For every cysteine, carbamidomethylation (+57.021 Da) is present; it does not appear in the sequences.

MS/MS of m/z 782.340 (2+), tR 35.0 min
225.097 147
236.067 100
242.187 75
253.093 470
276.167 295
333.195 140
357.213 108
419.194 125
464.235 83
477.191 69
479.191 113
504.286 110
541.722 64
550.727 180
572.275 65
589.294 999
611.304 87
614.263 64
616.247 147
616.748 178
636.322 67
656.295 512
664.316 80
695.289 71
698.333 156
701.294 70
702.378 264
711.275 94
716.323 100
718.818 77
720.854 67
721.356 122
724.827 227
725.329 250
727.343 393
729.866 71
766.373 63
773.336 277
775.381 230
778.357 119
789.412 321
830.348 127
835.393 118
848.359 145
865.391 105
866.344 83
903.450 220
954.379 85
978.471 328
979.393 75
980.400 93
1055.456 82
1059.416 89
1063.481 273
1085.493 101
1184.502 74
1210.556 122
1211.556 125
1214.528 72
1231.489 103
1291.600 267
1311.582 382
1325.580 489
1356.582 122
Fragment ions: 333.195: y2 | 464.235: y3 | 611.304: y4 | 698.333: y5 | 835.393: y6 | 1085.493: y8 | 1214.528: y9 | 1311.582: y10 | 656.295: y10^2 | 724.827: y11^2 | 253.093: b2 | 479.191: b4 | 866.344: b7 | 477.191: b8^2 | 550.727: b9^2 | 1231.489: b10 | 616.247: b10^2 | 716.323: y11-NH3^2 | 711.275: b6-H2O | 541.722: b9-H2O^2 | 225.097: a2 | 773.336: p-H2O^2 | 614.263: int(PESYH) | 701.294: int(PESYHS) | 616.748: b10^2 13C | 725.329: y11^2 13C
Top hit: DHPESYHSFMWK [high]
Modified residues: none
Formula: C72H94N18O20S
Monoisotopic mass: 1562.6612 Da
Explained intensity: 39%
Neutral mass: 1562.665 Da
Residues whose order the peaks leave open: S5-Y6, W11-K12

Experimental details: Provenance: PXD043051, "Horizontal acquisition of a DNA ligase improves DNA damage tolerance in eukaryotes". The sample was taken from Adineta vaga. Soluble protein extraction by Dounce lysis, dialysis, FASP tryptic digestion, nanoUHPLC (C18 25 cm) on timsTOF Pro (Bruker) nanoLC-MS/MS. Conditions of this sample: material: whole animal soluble protein extract. The proteins were cleaved with trypsin. These spectra were measured on timsTOF Pro.